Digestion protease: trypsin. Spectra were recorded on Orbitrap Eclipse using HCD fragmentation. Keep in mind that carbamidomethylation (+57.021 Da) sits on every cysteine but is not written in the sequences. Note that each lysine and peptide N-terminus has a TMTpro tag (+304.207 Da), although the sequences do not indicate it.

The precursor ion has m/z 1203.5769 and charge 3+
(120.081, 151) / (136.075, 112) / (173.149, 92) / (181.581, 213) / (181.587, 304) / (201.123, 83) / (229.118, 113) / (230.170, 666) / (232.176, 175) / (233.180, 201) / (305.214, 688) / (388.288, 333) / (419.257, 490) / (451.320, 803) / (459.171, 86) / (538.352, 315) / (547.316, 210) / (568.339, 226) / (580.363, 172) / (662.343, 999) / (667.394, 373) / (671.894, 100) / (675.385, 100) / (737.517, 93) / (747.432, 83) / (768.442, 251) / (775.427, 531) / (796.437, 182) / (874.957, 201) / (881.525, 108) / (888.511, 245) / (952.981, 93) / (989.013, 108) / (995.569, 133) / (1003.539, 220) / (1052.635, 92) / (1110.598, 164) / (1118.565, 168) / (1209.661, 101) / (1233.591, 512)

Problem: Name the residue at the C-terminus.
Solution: The residue is lysine (K).

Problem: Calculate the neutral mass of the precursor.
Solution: 3607.709 Da, which is the difference m/z − 1.00728 multiplied by 3.

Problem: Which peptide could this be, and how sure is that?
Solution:
  NQDLLDDDIFNFS(ph)DDDNKEESK: 99%

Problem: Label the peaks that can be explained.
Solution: 451.320: y1, 538.352: y2, 667.394: y3, 796.437: y4, 671.894: y6++, 419.257: b1, 547.316: b2, 662.343: b3, 775.427: b4, 888.511: b5, 1003.539: b6, 1118.565: b7, 1233.591: b8, 747.432: a4, 201.123: internal-DL-CO, 229.118: internal-DL, 459.171: internal-LDDD, 120.081: Imm-F, 305.214: whole tag

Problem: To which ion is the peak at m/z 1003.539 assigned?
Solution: Ion: b6. m/z: 1003.539. Corresponds to the first 6 residues (NQDLLD), charge 1+.

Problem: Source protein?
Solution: Uncharacterized protein (PF3D7_0824800, Q8IB82), residues 487 to 508.

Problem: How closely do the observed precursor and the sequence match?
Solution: A theoretical m/z of 1203.5748 puts the error at +1.8 ppm.

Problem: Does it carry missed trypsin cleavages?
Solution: 1 found, after K18.